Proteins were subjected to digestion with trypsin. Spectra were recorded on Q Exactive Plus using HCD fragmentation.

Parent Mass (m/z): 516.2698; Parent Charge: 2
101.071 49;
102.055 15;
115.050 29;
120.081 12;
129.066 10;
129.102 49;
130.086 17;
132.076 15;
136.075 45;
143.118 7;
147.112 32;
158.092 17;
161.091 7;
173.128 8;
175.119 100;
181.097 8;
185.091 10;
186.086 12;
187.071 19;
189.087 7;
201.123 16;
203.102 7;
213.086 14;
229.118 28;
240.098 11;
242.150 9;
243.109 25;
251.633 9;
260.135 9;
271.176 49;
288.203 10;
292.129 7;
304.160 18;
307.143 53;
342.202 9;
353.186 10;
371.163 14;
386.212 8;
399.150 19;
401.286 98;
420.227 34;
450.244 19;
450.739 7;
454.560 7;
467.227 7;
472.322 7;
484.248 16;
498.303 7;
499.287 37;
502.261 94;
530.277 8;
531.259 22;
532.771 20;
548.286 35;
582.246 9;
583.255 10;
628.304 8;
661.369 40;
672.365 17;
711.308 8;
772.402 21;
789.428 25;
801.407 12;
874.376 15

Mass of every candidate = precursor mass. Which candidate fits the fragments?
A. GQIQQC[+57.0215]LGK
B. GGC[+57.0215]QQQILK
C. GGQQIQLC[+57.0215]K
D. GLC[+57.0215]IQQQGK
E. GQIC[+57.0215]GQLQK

Best fit: C
b and y ion matches: 2 for A, 2 for B, 10 for C, 1 for D and 2 for E.

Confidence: 99%
Identified fragments: Q immonium at 101.071; b2 at 115.050; y1-H2O at 129.102; y1-NH3 at 130.086; y1 at 147.112; b3 at 243.109; y2 at 307.143; b4 at 371.163; y3 at 420.227; b5-NH3 at 467.227; b5 at 484.248; y4-H2O at 530.277; y4-NH3 at 531.259; y4 at 548.286; y5 at 661.369; y6-NH3 at 772.402; y6 at 789.428